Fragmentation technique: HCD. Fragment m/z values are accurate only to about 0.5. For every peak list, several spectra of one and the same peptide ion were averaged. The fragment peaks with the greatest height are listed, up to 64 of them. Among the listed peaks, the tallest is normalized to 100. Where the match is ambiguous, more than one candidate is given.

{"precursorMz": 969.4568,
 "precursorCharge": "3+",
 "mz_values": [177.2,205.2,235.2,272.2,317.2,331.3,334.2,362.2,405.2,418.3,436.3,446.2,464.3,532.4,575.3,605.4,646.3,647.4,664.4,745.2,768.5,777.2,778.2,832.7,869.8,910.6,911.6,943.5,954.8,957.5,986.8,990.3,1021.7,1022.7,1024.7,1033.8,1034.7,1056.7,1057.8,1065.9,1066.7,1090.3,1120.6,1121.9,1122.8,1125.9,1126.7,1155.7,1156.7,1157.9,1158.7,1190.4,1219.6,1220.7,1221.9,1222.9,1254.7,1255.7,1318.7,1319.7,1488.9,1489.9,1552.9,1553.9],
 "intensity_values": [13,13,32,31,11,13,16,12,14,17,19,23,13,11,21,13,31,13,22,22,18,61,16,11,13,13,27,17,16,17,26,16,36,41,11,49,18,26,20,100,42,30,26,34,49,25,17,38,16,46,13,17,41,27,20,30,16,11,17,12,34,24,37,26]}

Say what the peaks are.
y2+ +PR: 272.2
y5+ +M[Oxidation]SV: 605.4
y9+: 1021.7
y10+ +V: 1120.6
y11+ +V: 1219.6
y12+ +V: 1318.7
y14+ +PH: 1552.9
y14++: 777.2
y16++ +GQ: 869.8
y18++ +SF: 986.8
y20++ +SA: 1065.9
y21++ +I: 1121.9
y22++ +A: 1157.9
b4+: 317.2
b5+ +F: 464.3
b7+ +EA: 664.4
y20-H2O++: 1056.7
b5-H2O+: 446.2
b6-H2O+: 575.3
b7-H2O+: 646.3
a5+: 436.3
b7-H2O+ 13C: 647.4
y11+ 13C: 1220.7
y12+ 13C: 1319.7
y14+ 13C: 1553.9

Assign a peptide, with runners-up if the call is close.
* SGDGFEAISASFGQPHVVVNC[Carbamidomethyl]AAM[Oxidation]SVPR (99%)